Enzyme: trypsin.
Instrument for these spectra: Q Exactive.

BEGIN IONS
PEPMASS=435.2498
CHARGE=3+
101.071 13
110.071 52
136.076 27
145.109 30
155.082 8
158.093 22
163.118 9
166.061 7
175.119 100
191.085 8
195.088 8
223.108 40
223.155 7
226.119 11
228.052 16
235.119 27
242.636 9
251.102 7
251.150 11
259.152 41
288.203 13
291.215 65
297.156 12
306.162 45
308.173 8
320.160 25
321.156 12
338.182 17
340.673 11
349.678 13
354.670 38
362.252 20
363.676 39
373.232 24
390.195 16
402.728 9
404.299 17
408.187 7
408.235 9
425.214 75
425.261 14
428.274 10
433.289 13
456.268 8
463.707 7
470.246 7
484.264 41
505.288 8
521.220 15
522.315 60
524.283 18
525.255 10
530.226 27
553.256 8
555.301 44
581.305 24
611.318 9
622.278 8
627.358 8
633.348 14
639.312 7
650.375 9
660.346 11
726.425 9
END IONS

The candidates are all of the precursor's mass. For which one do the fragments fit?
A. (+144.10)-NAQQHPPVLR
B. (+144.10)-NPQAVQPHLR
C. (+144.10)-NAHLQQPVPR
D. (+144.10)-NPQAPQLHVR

The answer is B, (+144.10)-NPQAVQPHLR. Matched b and y ion counts: 3 for A, 8 for B, 2 for C and 4 for D.

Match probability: 0.99
Ions assigned:
175.119,y1
288.203,y2
425.261,y3
522.315,y4
650.375,y5
259.152,b1
484.264,b3
555.301,b4
158.093,y1-NH3
408.235,y3-NH3
505.288,y4-NH3
633.348,y5-NH3
456.268,a3
297.156,int. PQA
524.283,int. PQAVQ
101.071,imm Q
110.071,imm H
145.109,whole tag